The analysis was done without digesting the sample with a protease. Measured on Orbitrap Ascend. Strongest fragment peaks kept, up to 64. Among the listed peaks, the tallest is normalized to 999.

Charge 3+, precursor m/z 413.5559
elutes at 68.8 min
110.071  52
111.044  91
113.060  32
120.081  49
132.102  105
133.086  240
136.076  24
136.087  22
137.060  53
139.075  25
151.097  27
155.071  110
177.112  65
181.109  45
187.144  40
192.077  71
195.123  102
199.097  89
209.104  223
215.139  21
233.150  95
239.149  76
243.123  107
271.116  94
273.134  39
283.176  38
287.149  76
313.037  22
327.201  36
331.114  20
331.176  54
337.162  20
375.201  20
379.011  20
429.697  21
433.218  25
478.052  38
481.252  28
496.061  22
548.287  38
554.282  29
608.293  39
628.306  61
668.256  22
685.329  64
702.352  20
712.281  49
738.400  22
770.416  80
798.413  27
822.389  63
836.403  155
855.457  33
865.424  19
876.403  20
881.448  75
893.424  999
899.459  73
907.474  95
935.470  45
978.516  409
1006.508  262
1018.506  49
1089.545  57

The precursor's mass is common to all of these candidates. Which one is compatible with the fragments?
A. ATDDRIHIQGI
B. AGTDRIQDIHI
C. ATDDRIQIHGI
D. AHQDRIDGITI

D, that is, AHQDRIDGITI.

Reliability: high, 99%
Matched peaks:
immonium H	110.07
y1	132.10
a2	181.11
b2	209.10
y2-H2O	215.14
y2	233.15
b3	337.16
b10++	554.28
b5	608.29
b7	836.40
a8	865.42
b8-NH3	876.40
b8	893.42
a9	978.52
b9	1006.51
b10-H2O	1089.55